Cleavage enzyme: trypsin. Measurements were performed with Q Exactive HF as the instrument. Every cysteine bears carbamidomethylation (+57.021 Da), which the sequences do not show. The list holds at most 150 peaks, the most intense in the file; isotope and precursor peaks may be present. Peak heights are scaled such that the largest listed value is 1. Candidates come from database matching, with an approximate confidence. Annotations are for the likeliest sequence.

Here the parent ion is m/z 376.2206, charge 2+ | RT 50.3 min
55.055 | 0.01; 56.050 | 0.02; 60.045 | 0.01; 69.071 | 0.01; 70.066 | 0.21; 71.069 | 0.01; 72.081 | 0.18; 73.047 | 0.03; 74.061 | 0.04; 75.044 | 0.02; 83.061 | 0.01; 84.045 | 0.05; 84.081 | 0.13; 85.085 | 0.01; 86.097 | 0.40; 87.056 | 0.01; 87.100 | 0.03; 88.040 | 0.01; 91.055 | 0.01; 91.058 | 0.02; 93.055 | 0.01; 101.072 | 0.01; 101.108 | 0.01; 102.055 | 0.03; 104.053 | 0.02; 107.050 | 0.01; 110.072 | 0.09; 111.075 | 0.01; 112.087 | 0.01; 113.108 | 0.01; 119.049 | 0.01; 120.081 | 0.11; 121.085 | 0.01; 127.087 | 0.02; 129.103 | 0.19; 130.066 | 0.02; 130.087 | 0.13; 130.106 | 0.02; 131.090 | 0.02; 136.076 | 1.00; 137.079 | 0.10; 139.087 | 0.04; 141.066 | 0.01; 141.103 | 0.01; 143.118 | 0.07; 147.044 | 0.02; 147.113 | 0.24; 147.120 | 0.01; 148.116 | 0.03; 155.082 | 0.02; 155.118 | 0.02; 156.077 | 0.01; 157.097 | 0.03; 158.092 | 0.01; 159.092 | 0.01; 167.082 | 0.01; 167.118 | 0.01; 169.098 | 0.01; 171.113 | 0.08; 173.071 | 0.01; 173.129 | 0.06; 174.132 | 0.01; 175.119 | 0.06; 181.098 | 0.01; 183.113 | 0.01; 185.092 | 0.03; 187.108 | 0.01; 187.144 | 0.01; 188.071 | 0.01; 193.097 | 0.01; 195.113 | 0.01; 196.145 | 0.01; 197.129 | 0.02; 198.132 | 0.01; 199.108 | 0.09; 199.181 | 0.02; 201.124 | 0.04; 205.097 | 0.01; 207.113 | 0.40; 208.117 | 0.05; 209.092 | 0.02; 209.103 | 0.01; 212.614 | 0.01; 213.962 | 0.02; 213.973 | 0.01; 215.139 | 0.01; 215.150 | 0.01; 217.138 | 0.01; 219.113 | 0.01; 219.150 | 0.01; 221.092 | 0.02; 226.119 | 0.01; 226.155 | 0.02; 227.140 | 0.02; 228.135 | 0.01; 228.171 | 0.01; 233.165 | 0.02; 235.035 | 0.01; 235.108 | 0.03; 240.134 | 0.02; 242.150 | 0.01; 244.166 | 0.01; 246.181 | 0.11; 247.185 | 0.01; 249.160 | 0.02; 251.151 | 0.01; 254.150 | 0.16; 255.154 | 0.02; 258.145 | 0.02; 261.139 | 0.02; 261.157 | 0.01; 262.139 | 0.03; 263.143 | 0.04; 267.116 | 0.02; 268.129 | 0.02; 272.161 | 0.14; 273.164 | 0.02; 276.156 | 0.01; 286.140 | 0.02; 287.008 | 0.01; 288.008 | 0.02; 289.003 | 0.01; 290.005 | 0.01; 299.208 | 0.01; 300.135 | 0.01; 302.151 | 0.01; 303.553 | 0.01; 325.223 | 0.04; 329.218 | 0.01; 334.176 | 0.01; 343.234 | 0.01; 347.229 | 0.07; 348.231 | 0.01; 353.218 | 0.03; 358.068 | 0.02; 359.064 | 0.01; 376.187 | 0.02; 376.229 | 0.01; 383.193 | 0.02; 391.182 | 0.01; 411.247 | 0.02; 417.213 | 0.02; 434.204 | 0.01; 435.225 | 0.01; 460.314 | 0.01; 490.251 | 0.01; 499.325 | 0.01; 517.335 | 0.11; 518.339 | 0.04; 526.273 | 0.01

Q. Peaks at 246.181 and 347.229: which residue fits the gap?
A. Observed difference: 101.048. Matching residue: threonine (T). Residue mass: 101.048.

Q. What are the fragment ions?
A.
* 72.081 = immonium V
* 74.061 = immonium T
* 84.081 = immonium K-NH3
* 85.085 = immonium K-NH3 13C
* 86.097 = immonium L/I
* 87.100 = immonium L/I 13C
* 101.108 = immonium K
* 129.103 = y1-H2O
* 130.087 = y1-NH3
* 130.106 = y1-H2O 13C
* 131.090 = y1-NH3 13C
* 136.076 = immonium Y
* 137.079 = immonium Y 13C
* 143.118 = int GL-CO
* 147.113 = y1
* 148.116 = y1 13C
* 171.113 = int GL
* 173.129 = int TV-CO
* 174.132 = int TV-CO 13C
* 183.113 = int TV-H2O
* 187.144 = int LT-CO
* 193.097 = int YG-CO
* 197.129 = int LT-H2O
* 201.124 = int TV
* 207.113 = a2
* 208.117 = a2 13C
* 215.139 = int LT
* 221.092 = int YG
* 228.171 = y2-H2O
* 235.108 = b2
* 246.181 = y2
* 247.185 = y2 13C
* 254.150 = int GLT-H2O
* 255.154 = int GLT-H2O 13C
* 272.161 = int GLT
* 273.164 = int GLT 13C
* 329.218 = y3-H2O
* 334.176 = int YGL
* 347.229 = y3
* 348.231 = y3 13C
* 435.225 = int YGLT
* 460.314 = y4
* 499.325 = y5-H2O
* 517.335 = y5
* 518.339 = y5 13C

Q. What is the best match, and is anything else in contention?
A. AYGLTVK
Probability correct: 98%

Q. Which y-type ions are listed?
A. y1, y2, y3, y4 and y5.